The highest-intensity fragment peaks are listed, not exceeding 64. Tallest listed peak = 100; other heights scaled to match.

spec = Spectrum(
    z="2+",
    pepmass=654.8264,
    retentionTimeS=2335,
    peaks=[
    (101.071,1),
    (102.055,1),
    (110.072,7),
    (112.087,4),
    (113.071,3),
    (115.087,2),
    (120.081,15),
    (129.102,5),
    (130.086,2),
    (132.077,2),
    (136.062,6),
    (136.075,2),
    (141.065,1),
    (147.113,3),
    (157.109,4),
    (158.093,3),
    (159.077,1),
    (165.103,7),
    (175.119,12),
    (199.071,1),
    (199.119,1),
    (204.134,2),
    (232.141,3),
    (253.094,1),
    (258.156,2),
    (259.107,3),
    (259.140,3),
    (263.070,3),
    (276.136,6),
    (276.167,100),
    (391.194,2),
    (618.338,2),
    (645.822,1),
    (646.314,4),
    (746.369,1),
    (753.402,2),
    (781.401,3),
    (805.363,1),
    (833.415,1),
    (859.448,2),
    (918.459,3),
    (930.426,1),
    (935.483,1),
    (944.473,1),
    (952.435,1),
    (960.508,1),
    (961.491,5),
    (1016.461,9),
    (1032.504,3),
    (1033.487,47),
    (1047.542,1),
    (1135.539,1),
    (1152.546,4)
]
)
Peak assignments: 276.167 [y2], 1033.487 [b8], 120.081 [immonium F], 175.119 [y1], 1016.461 [b8-NH3], 110.072 [immonium H], 157.109 [y1-H2O], 112.087 [immonium R-NH3], 1152.546 [y9], 646.314 [parent-NH3++], 259.140 [y2-NH3], 918.459 [b7], 158.093 [y1-NH3], 781.401 [b6], 136.075 [immonium Y], 391.194 [y3], 753.402 [a6], 258.156 [y2-H2O], 618.338 [b5], 952.435 [y7], 253.094 [int. HD], 805.363 [y6], 645.822 [parent-H2O++]
Assignment: RSLFNYHDTR - 99%
Modified residues: none | Chemical formula: C57H85N19O17 | Monoisotopic mass: 1307.6371 Da | Explained intensity: 76% | Protein match: Septin-11 (SEPTIN11, Q9NVA2) | Location: 137-146 | Neutral mass: 1307.638 Da

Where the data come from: Species sampled: Homo sapiens. Conditions of this sample: material: cell line; strain: JHOS4. Cleavage enzyme: trypsin. The fragmentation method was HCD.